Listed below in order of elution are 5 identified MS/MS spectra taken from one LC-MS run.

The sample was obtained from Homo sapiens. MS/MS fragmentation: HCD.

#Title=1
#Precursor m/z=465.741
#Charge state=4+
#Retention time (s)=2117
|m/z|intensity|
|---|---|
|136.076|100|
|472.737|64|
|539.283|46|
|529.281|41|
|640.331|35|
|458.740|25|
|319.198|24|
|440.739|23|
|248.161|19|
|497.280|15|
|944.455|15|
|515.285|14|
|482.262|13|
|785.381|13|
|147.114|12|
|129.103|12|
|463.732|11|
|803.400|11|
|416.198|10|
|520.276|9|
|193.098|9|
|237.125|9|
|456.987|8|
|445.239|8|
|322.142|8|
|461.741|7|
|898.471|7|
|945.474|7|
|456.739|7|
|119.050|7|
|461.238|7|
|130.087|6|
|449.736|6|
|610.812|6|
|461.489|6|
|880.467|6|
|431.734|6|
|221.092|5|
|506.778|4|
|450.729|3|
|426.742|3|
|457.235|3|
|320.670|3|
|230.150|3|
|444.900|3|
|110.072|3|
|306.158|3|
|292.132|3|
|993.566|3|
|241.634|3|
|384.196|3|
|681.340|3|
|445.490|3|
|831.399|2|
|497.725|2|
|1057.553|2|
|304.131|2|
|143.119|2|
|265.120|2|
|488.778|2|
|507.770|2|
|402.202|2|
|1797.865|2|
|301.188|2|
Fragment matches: 147.114 y1, 248.161 y2, 319.198 y3, 482.262 y4, 241.634 y4++, 539.283 y5, 640.331 y6, 320.670 y6++, 803.400 y7, 402.202 y7++, 458.740 y8++, 515.285 y9++, 416.198 b7++, 472.737 b8++, 1057.553 b9, 529.281 b9++, 610.812 b10++, 129.103 y1-H2O, 130.087 y1-NH3, 230.150 y2-H2O, 301.188 y3-H2O, 785.381 y7-H2O, 898.471 y8-H2O, 449.736 y8-H2O++, 880.467 b8-CH4SO, 463.732 b8-H2O++, 520.276 b9-H2O++, 681.340 b12-NH3++, 461.238 parent-H2O++++, 461.489 parent-NH3++++, 193.098 internal-YG-CO, 221.092 internal-YG, 237.125 internal-TY-CO, 265.120 internal-TY, 292.132 internal-GYA, 304.131 internal-TYG-H2O, 322.142 internal-TYG, 110.072 Imm-H, 136.076 Imm-Y, 461.741 parent-NH3++++ 13C
First choice: PKM(+15.99)HTYGIIYTGYATK
Confidence in the match: 0.99
Molecular formula: C86H130N20O24S; Calculated mass: 1858.9288 Da; Measured neutral mass: 1858.935 Da

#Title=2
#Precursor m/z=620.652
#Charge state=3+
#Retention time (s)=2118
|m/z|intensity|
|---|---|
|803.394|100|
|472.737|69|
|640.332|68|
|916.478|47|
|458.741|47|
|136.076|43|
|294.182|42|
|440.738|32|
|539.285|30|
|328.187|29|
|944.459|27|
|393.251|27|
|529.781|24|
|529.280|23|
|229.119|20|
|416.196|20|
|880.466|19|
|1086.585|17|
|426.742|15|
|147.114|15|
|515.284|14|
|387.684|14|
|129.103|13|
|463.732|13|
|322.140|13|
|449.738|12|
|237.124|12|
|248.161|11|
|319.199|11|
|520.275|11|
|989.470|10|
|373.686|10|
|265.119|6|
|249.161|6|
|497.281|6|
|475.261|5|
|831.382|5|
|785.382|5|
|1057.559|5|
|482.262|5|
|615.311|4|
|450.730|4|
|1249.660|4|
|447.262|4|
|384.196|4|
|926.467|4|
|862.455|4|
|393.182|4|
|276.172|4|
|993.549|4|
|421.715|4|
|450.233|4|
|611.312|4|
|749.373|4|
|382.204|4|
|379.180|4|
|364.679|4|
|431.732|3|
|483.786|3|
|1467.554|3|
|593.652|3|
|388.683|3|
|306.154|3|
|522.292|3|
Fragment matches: 147.114 y1, 248.161 y2, 319.199 y3, 482.262 y4, 539.285 y5, 640.332 y6, 803.394 y7, 916.478 y8, 458.741 y8++, 515.284 y9++, 1086.585 y10, 1249.660 y11, 306.154 b5++, 387.684 b6++, 831.382 b7, 416.196 b7++, 944.459 b8, 472.737 b8++, 1057.559 b9, 529.280 b9++, 129.103 y1-H2O, 785.382 y7-H2O, 449.738 y8-H2O++, 450.233 y8-NH3++, 880.466 b8-CH4SO, 926.467 b8-H2O, 463.732 b8-H2O++, 993.549 b9-CH4SO, 520.275 b9-H2O++, 237.124 internal-TY-CO, 265.119 internal-TY, 322.140 internal-TYG, 447.262 internal-YGII, 136.076 Imm-Y, 529.781 b9++ 13C
First choice: PKM(+15.99)HTYGIIYTGYATK
Confidence in the match: 0.99
Molecular formula: C86H130N20O24S; Calculated mass: 1858.9288 Da; Measured neutral mass: 1858.934 Da

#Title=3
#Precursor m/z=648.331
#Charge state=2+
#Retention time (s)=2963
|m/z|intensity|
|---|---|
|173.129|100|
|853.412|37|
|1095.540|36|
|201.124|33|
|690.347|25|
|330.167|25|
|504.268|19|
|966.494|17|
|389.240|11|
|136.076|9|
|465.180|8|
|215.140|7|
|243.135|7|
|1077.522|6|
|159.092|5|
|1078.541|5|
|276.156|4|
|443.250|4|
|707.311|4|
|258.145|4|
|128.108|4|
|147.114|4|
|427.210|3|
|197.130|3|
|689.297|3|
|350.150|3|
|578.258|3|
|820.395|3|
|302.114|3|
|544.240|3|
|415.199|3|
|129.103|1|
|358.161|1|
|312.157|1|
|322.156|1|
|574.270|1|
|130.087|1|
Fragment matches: 147.114 y1, 276.156 y2, 389.240 y3, 504.268 y4, 690.347 y5, 853.412 y6, 427.210 y6++, 966.494 y7, 1095.540 y8, 201.124 b2, 330.167 b3, 443.250 b4, 129.103 y1-H2O, 130.087 y1-NH3, 258.145 y2-H2O, 1077.522 y8-H2O, 312.157 b3-H2O, 173.129 a2, 215.140 internal-IE-CO, 243.135 internal-IE, 302.114 internal-WD, 322.156 internal-YW-CO, 350.150 internal-YW, 358.161 internal-DLE, 415.199 internal-WDL, 465.180 internal-YWD, 544.240 internal-WDLE, 578.258 internal-LYWD, 136.076 Imm-Y, 159.092 Imm-W
First choice: SIELYWDLEK
Confidence in the match: 0.99
Molecular formula: C61H90N12O19; Calculated mass: 1294.6445 Da; Measured neutral mass: 1294.647 Da

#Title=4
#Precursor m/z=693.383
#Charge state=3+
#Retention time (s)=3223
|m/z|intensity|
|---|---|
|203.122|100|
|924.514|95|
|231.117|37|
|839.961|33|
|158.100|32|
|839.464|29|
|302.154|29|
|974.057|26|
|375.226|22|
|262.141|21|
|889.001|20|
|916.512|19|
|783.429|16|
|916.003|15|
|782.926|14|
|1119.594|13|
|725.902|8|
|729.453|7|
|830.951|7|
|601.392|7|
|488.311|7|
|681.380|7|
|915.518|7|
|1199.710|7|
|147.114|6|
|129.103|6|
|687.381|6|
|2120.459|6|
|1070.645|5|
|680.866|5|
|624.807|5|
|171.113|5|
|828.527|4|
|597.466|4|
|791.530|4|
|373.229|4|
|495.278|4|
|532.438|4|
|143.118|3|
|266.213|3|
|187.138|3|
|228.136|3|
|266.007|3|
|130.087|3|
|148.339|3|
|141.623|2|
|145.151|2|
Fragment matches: 147.114 y1, 262.141 y2, 375.226 y3, 488.311 y4, 601.392 y5, 729.453 y6, 828.527 y7, 1070.645 y9, 725.902 y12++, 782.926 y13++, 839.464 y14++, 889.001 y15++, 924.514 y16++, 974.057 y17++, 231.117 b2, 302.154 b3, 129.103 y1-H2O, 130.087 y1-NH3, 830.951 y14-NH3++, 915.518 y16-H2O++, 916.003 y16-NH3++, 203.122 a2, 687.381 parent-H2O+++, 143.118 internal-VA-CO, 171.113 internal-VA, 228.136 internal-LN, 783.429 y13++ 13C, 839.961 y14++ 13C, 916.512 y16-NH3++ 13C
First choice: MVAVLNNHEELVQLLLDK
Confidence in the match: 0.99
Molecular formula: C92H156N24O28S; Calculated mass: 2077.1242 Da; Measured neutral mass: 2077.127 Da

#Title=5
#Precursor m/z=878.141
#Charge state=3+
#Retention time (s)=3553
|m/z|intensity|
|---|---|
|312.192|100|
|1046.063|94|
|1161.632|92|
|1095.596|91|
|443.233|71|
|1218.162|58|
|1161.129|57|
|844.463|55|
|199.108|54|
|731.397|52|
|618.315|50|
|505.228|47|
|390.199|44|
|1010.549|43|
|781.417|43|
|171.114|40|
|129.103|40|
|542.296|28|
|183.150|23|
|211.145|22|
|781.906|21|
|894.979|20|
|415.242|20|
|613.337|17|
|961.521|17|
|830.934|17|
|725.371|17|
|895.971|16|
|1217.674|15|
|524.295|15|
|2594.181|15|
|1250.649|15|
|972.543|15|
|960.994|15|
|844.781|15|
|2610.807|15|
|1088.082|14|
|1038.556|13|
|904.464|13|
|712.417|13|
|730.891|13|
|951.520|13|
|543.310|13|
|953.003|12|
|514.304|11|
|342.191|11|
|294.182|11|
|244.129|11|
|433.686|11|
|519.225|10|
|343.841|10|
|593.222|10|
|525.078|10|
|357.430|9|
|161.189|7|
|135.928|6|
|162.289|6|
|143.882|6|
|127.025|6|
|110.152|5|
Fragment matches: 390.199 y4, 505.228 y5, 618.315 y6, 731.397 y7, 844.463 y8, 972.543 y9, 904.464 y16++, 960.994 y17++, 1010.549 y18++, 1046.063 y19++, 1095.596 y20++, 1161.129 y21++, 1217.674 y22++, 199.108 b2, 312.192 b3, 443.233 b4, 542.296 b5, 613.337 b6, 712.417 b7, 781.417 b14++, 830.934 b15++, 894.979 b16++, 951.520 b17++, 781.906 y14-NH3++, 294.182 b3-H2O, 524.295 b5-H2O, 171.114 a2, 415.242 a4, 183.150 internal-PL-CO, 211.145 internal-PL, 244.129 internal-DK, 1161.632 y21++ 13C
First choice: TPLMVAVLNNHEELVQLLLDKGAD
Confidence in the match: 0.99
Molecular formula: C116H194N30O37S; Calculated mass: 2631.3942 Da; Measured neutral mass: 2631.401 Da